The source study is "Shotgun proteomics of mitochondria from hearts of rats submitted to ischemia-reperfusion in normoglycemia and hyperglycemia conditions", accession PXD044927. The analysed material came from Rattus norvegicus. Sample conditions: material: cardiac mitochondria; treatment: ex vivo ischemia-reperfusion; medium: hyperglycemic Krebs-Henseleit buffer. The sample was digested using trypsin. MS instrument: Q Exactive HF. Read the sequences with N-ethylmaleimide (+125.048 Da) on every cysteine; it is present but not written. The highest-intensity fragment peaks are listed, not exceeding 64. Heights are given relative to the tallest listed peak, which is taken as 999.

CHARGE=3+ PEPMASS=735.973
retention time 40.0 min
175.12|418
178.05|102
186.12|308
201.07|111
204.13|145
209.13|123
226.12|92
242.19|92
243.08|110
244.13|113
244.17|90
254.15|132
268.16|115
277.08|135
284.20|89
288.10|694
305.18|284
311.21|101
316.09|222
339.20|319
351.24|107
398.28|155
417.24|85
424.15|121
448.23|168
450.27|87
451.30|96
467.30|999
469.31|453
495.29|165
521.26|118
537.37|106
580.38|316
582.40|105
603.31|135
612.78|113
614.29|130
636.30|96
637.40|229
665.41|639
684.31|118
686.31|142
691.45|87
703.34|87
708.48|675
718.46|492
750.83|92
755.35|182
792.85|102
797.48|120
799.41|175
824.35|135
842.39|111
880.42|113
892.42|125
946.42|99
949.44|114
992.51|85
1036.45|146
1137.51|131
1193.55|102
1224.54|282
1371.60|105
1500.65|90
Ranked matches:
  SCSGVM[+15.9949]EFSTSGHAYTDTGK: high, 99%
Explained intensity: 32%; Bond coverage: 14 of 19; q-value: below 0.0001; Protein's organism: Rattus norvegicus; Measured neutral mass: 2204.897 Da
Ion assignments: 186.12 y2-H2O, 204.13 y2, 226.12 SGV-H2O internal, 244.13 SGV internal, 288.10 a2, 305.18 y3, 316.09 b2, 424.15 M[+15.9949]EF internal, 521.26 y5, 612.78 y12 2+, 684.31 y6, 686.31 y13 2+, 750.83 y14 2+, 755.35 y7, 824.35 y15 2+, 892.42 y8, 949.44 y9, 1036.45 y10, 1137.51 y11, 1224.54 y12, 1371.60 y13, 1500.65 y14